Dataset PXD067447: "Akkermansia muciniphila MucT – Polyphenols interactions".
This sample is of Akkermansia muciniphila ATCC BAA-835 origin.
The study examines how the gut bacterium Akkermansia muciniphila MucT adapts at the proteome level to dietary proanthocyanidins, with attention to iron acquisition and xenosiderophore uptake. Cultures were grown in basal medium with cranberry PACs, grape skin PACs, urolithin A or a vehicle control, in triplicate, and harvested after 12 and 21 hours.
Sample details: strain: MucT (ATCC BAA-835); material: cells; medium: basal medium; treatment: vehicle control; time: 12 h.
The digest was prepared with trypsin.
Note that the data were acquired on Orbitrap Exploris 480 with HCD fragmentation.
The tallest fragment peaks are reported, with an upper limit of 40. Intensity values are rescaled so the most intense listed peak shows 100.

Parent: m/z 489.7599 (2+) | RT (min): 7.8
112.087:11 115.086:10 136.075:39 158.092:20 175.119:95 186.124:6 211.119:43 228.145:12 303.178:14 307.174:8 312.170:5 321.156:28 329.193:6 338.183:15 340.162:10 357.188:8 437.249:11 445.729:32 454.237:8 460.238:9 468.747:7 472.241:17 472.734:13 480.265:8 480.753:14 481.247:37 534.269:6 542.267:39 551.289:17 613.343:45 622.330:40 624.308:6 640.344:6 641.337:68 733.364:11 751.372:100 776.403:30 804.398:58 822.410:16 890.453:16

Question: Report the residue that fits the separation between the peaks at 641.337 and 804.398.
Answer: For a gap of 163.061, the match is tyrosine (Y), with residue mass 163.063.

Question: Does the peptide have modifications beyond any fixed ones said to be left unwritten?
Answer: None to report.

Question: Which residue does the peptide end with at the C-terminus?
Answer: Arginine (R)

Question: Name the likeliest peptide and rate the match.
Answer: AREANVYR
Conf.: 0.99

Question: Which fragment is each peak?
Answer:
y1: 175.119
y2: 338.183
y3: 437.249
y4: 551.289
y5: 622.330
y6: 751.372
y7++: 454.237
b2: 228.145
b3: 357.188
b5: 542.267
b6: 641.337
b7: 804.398
y1-NH3: 158.092
y2-NH3: 321.156
y4-NH3: 534.269
y6-H2O: 733.364
y7-NH3: 890.453
y7-NH3++: 445.729
b2-NH3: 211.119
b3-NH3: 340.162
b6-NH3: 624.308
b6-H2O++: 312.170
a3: 329.193
a6: 613.343
a7: 776.403
precursor-H2O++: 480.753
precursor-NH3++: 481.247
immonium R-NH3: 112.087
immonium Y: 136.075